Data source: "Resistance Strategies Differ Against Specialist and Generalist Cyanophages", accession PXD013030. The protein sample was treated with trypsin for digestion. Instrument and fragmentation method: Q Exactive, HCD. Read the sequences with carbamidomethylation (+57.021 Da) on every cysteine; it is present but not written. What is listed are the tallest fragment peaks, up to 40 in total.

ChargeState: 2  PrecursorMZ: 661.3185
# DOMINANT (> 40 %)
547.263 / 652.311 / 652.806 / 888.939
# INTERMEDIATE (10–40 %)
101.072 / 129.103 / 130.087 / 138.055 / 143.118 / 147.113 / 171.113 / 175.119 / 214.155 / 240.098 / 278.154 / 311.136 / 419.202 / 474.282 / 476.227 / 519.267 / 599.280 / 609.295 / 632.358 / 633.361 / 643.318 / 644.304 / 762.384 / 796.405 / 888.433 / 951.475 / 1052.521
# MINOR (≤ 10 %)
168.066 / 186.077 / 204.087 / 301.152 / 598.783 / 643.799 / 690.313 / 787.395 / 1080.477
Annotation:
147.113: y1 +K
278.154: y2 +M
1080.477: y9
129.103: y1-H2O
130.087: y1-NH3
101.072: a1
214.155: a2
652.311: p-H2O++
652.806: p-NH3++
Ranked matches:
1. QLNDKECGVMK - 90%
Mods: only the fixed ones
Calculated mass: 1320.6166 Da
Error: +4.4 ppm
Intensity explained: 30%
Cleavages seen: 3 of 10
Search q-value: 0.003
Measured neutral mass: 1320.622 Da
Residues whose order the peaks leave open: Q1-L2, N3-V9